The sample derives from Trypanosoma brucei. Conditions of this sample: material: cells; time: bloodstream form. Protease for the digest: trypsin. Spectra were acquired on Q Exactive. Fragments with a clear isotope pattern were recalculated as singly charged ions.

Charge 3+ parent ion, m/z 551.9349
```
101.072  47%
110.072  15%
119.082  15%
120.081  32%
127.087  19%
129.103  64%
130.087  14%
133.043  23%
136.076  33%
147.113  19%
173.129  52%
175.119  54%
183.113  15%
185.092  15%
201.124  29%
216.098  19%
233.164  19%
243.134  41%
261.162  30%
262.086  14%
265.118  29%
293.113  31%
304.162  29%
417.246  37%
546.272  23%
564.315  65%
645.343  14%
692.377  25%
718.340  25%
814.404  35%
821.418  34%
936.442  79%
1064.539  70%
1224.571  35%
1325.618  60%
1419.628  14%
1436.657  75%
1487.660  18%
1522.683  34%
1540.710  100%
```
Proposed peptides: {"LSQTC[Carbamidomethyl]KDEQFLER": "confident"}
Mass error: +0.0 ppm
Intensity explained: 72%
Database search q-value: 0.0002
Protein: Acireductone dioxygenase (Fe(2+)-requiring) (Tb04.5D20.430, Q57UT9)
Position in protein: 161-173
Species: Trypanosoma brucei
Residues the ladder does not order: none
Fragment ions:
imm Q 101.072
imm F 120.081
imm C(cam) 133.043
a2 173.129
y1 175.119
b2-H2O 183.113
b2 201.124
SQ internal 216.098
FL-CO internal 233.164
LE internal 243.134
FL internal 261.162
TC[Carbamidomethyl] internal 262.086
y2 304.162
y3 417.246
y4 564.315
y5 692.377
y11-H2O²⁺ 718.340
y6 821.418
y7 936.442
y8 1064.539
y9 1224.571
y10 1325.618
y11-NH3 1436.657
y12 1540.710